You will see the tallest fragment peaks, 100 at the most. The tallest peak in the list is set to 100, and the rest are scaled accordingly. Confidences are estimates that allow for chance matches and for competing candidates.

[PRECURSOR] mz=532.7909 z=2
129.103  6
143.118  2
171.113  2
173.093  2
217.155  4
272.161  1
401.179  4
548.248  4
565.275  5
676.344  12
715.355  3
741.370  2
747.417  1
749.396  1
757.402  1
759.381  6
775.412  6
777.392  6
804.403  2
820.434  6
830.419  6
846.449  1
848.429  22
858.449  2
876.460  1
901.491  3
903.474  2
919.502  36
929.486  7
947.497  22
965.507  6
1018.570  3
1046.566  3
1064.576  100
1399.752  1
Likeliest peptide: REDFKTAVV, firm
Modified residues: none
Molecular formula: C47H77N13O15
Mass error: +1.0 ppm
Share of listed intensity explained: 82%
Bonds covered: 6 of 8
Source protein: EF-hand calcium-binding domain-containing protein 11 (EFCAB11, Q9BUY7)
Order not shown by the fragments: R1-D3
Assigned peaks:
217.155  y2
272.161  internal-TAV
401.179  b3
548.248  b4
676.344  b5
749.396  a6
759.381  b6-H2O
777.392  b6
820.434  a7
830.419  b7-H2O
848.429  b7
919.502  a8
929.486  b8-H2O
947.497  b8
1064.576  p

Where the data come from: Source species: Homo sapiens. Conditions of this sample: strain: ECN90 beta-cell line; material: pancreatic beta cells; treatment: interferon-alpha; fraction: odd HPLC fractions pool. The peptides went into the measurement without being digested by a protease. The mass spectrometer was Q Exactive HF.